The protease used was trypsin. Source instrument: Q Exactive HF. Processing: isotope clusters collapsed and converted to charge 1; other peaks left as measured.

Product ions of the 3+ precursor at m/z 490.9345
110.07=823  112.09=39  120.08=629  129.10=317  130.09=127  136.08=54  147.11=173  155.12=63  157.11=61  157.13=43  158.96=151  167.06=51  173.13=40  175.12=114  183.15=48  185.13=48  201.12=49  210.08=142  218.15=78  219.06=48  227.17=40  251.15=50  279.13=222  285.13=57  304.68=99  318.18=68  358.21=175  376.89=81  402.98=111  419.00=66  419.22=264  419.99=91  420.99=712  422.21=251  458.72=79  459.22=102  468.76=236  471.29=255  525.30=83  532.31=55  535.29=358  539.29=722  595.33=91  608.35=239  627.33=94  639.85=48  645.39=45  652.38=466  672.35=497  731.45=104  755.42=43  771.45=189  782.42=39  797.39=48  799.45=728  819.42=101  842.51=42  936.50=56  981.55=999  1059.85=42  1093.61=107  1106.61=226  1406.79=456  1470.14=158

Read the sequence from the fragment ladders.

Charge 3+ and m/z 490.9345 put the neutral mass of the precursor at 1469.782 Da.

y ladder, read from the C-terminal end, beginning with water plus a proton (19.018):
y1 147.11: +128.09 = K
y2 218.15: +71.04 = A
y4 422.21: +204.06 = possibly C + T, or G + M(+15.99)
y5 535.29: +113.08 = L/I
y6 672.35: +137.06 = H
y7 819.42: +147.07 = F
Between the last y ion and the whole peptide (MH+): 651.37 = an unresolved gap

b series (read from the N-terminus; start 1.007, a proton):
b? 539.29: +538.28 = an unresolved gap
b? 652.38: +113.09 = L/I
b? 799.45: +147.07 = F
b? 936.50: +137.05 = H
b? 1106.61: +170.11 = possibly A + V, or G + L/I
MH+ less water exceeds the last b ion by 346.17, corresponding to an unresolved gap

b 1106.61 plus y 422.21 differs from the neutral mass plus two protons by 57.02 = G
b 1106.61 plus y 218.15 differs from the neutral mass plus two protons by 147.04 = M(+15.99)

Putting the steps together: <538.28>LFHLGM[Oxidation]AK. This is not a full sequence. Each L may be isoleucine.

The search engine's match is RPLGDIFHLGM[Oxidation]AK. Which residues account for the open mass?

Gap 538.28 -> RPLGD (538.286)
Total: 1469.781 Da calculated, 1469.782 Da from the precursor.

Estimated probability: 99%
Interpreted peaks: y1 (147.11), y2 (218.15), y4 (422.21), y5 (535.29), y6 (672.35), y7 (819.42), b5 (539.29), b6 (652.38), b7 (799.45), b8 (936.50), b8²⁺ (468.76), b9²⁺ (525.30), b10 (1106.61), b11²⁺ (627.33), y1-H2O (129.10), y1-NH3 (130.09), y2-NH3 (201.12), y4-CH4SO (358.21), y5-CH4SO (471.29), y6-CH4SO (608.35), y7-CH4SO (755.42), b3-H2O²⁺ (175.12), b6-NH3²⁺ (318.18), b7-NH3 (782.42), a7 (771.45), internal-HL (251.15), internal-FH (285.13), H immonium (110.07), R-NH3 immonium (112.09), F immonium (120.08)